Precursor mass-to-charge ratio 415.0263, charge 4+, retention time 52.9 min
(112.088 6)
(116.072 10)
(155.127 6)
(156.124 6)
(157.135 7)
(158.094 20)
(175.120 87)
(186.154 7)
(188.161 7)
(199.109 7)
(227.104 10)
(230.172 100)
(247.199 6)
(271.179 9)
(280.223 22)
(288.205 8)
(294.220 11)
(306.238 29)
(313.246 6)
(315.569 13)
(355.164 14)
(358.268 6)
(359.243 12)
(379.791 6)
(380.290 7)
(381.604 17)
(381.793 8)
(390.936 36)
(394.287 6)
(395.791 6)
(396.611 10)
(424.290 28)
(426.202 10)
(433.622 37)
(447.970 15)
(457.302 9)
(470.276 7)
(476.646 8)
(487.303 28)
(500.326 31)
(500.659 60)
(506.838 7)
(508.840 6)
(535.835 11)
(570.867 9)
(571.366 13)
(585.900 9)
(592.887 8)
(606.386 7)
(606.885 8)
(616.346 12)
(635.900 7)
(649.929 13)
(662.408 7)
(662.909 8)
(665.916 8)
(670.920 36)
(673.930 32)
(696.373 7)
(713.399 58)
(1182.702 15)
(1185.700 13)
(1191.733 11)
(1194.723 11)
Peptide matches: {"[+229.1629]-K[+229.1629]K[+229.1629]PEQALR": "99%"}
Modifications: a TMT 6/10/11-plex tag on the N-terminus, a TMT 6/10/11-plex tag on K1 and a TMT 6/10/11-plex tag on K2
Molecular formula: C66[13C]12H136N17[15N]3O18
Matched intensity: 49%
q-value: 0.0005
Measured neutral mass: 1656.076 Da
Order not fixed by the main ion series: none
Fragment ions: y1 (175.120), y2 (288.205), y3 (359.243), y4 (487.303), y5 (616.346), y6 (713.399), y7++ (535.835), b1++ (294.220), b2+++ (315.569), b4++ (585.900), b4+++ (390.936), b5++ (649.929), b5+++ (433.622), b6+++ (457.302), y1-NH3 (158.094), y2-NH3 (271.179), y4-NH3 (470.276), y6-NH3 (696.373), int. PEQ (355.164), int. PEQA (426.202), R-NH3 immonium (112.088), intact tag (230.172)

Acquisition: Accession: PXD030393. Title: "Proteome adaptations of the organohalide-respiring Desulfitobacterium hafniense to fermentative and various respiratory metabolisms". This sample is of Desulfitobacterium hafniense DCB-2 origin. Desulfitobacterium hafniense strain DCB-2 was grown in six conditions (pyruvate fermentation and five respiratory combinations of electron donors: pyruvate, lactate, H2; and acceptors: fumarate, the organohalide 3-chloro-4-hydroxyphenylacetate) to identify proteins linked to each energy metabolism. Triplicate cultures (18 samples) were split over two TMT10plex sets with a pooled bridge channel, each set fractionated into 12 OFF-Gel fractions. Protease used: trypsin. Mass spectrometer Orbitrap Fusion Lumos, fragmentation HCD.